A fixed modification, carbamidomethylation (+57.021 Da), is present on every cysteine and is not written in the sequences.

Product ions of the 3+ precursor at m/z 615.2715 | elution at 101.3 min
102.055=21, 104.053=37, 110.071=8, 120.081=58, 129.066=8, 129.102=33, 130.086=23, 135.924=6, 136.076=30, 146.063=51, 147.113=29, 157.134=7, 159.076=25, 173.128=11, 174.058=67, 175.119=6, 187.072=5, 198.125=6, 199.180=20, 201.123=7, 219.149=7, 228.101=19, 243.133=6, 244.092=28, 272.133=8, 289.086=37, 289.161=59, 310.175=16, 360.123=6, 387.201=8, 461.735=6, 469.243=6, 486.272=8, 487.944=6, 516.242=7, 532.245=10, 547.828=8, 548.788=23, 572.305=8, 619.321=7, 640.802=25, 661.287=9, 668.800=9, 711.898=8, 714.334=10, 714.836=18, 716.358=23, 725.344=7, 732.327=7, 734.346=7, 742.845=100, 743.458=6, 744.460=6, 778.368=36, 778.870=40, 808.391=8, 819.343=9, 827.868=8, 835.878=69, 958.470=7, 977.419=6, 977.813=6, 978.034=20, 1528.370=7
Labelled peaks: 175.12 y1+ +R; 289.16 y2+ +N; 532.25 y4+ +QD; 661.29 y5+ +E; 732.33 y6+ +A; 977.42 y9+ +GTS; 640.80 y11++ +FR; 714.33 y12++ +F; 742.85 y13++ +G; 778.37 y14++ +A; 835.88 y15++ +D; 174.06 b1+ +[Acetyl]-M; 289.09 b2+ +D; 360.12 b3+ +A; 272.13 y2-NH3+; 146.06 a1+; 129.07 internal AG; 159.08 internal GT; 187.07 internal DA; 244.09 internal QD; 102.06 immonium E; 104.05 immonium M; 120.08 immonium F; 778.87 y14++ isotope
Best candidate: [Acetyl]-MDAGFFRGTSAEQDNR (99%)
Modified residues: acetylation on the N-terminus; Explained intensity: 61%; Species: Homo sapiens

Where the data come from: The sample analysed here came from Homo sapiens. Conditions of this sample: method: Q Exactive, LC-MS/MS. The peptides result from digestion with trypsin. Frag. method: HCD.